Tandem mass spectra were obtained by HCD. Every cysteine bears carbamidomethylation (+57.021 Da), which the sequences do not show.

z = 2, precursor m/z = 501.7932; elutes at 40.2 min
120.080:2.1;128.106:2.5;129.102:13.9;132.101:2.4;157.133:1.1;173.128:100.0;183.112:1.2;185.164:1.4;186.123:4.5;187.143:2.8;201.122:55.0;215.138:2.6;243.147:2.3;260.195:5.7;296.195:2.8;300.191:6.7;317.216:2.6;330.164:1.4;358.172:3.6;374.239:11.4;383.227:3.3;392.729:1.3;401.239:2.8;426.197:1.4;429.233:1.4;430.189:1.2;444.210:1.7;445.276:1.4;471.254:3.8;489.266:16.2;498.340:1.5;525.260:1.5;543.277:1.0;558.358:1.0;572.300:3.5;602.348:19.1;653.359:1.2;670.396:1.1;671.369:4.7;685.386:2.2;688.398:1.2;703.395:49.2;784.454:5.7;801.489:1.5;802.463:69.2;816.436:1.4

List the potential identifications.
- SIVTLDGGKL [confident]

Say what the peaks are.
y1 (132.101) | a2 (173.128) | b2-H2O (183.112) | internal GK (186.123) | internal TL-CO (187.143) | b2 (201.122) | internal TL (215.138) | y2 (260.195) | b3 (300.191) | y3 (317.216) | internal TLD (330.164) | internal DGGK (358.172) | y4 (374.239) | b4-H2O (383.227) | y8-H2O++ (392.729) | b4 (401.239) | internal VTLD (429.233) | y5-H2O (471.254) | y5 (489.266) | y6 (602.348) | y7-H2O (685.386) | y7 (703.395) | y8-H2O (784.454) | y8 (802.463)

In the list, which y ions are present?
y1, y2, y3, y4, y5, y6, y7 and y8.

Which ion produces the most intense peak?
The m/z 173.128 peak is a2, meaning the first 2 residues (SI), charge 1+, minus CO.

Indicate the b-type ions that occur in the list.
b2, b3 and b4.